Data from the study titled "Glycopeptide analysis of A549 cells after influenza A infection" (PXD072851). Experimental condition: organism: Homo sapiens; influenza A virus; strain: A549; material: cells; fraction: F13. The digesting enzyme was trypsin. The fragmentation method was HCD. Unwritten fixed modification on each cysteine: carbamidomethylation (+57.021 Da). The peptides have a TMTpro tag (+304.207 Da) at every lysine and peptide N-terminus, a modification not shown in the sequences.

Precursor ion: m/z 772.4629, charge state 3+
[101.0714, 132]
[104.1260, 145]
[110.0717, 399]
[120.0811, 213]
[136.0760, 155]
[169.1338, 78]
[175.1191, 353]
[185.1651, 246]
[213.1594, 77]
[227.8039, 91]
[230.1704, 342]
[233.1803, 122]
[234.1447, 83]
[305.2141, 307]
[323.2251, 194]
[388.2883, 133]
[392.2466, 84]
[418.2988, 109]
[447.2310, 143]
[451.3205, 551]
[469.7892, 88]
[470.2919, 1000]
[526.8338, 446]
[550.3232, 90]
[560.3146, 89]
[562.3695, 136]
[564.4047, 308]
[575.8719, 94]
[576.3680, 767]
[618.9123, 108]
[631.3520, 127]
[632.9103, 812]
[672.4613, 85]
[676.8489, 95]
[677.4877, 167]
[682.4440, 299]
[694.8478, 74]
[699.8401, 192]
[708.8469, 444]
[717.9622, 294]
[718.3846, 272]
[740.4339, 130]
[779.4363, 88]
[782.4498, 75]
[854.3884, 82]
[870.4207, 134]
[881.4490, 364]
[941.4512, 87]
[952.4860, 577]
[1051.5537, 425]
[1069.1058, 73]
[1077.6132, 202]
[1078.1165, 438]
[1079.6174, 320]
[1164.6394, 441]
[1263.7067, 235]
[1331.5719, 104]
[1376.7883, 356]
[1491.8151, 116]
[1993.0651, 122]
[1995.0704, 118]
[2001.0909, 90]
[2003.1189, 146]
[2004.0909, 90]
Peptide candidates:
- SKDIVLVAYSALGSQR [0.90]
Modified residues: only the fixed ones; Elemental formula: C91[13C]14H177N23[15N]4O30; Calculated monoisotopic mass: 2314.3506 Da; Precursor error: +7.0 ppm; Intensity explained: 55%; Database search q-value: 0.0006; Order not shown by the fragments: G13-Q15
Labelled peaks:
[101.0714, 132] [imm(Q)]
[104.1260, 145] [unassigned]
[110.0717, 399] [unassigned]
[120.0811, 213] [unassigned]
[136.0760, 155] [imm(Y)]
[169.1338, 78] [unassigned]
[175.1191, 353] [y1]
[185.1651, 246] [IV-CO internal]
[213.1594, 77] [IV internal]
[227.8039, 91] [unassigned]
[230.1704, 342] [unassigned]
[233.1803, 122] [unassigned]
[234.1447, 83] [unassigned]
[305.2141, 307] [intact tag]
[323.2251, 194] [unassigned]
[388.2883, 133] [unassigned]
[392.2466, 84] [b1]
[418.2988, 109] [unassigned]
[447.2310, 143] [y4]
[451.3205, 551] [unassigned]
[469.7892, 88] [unassigned]
[470.2919, 1000] [b3++]
[526.8338, 446] [b4++]
[550.3232, 90] [unassigned]
[560.3146, 89] [y5]
[562.3695, 136] [unassigned]
[564.4047, 308] [unassigned]
[575.8719, 94] [unassigned]
[576.3680, 767] [b5++]
[618.9123, 108] [unassigned]
[631.3520, 127] [y6]
[632.9103, 812] [b6++]
[672.4613, 85] [unassigned]
[676.8489, 95] [unassigned]
[677.4877, 167] [unassigned]
[682.4440, 299] [b7++]
[694.8478, 74] [unassigned]
[699.8401, 192] [unassigned]
[708.8469, 444] [unassigned]
[717.9622, 294] [b8++]
[718.3846, 272] [y7]
[740.4339, 130] [unassigned]
[779.4363, 88] [unassigned]
[782.4498, 75] [unassigned]
[854.3884, 82] [unassigned]
[870.4207, 134] [unassigned]
[881.4490, 364] [y8]
[941.4512, 87] [unassigned]
[952.4860, 577] [y9]
[1051.5537, 425] [y10]
[1069.1058, 73] [unassigned]
[1077.6132, 202] [unassigned]
[1078.1165, 438] [unassigned]
[1079.6174, 320] [unassigned]
[1164.6394, 441] [y11]
[1263.7067, 235] [y12]
[1331.5719, 104] [unassigned]
[1376.7883, 356] [y13]
[1491.8151, 116] [y14]
[1993.0651, 122] [unassigned]
[1995.0704, 118] [unassigned]
[2001.0909, 90] [unassigned]
[2003.1189, 146] [unassigned]
[2004.0909, 90] [unassigned]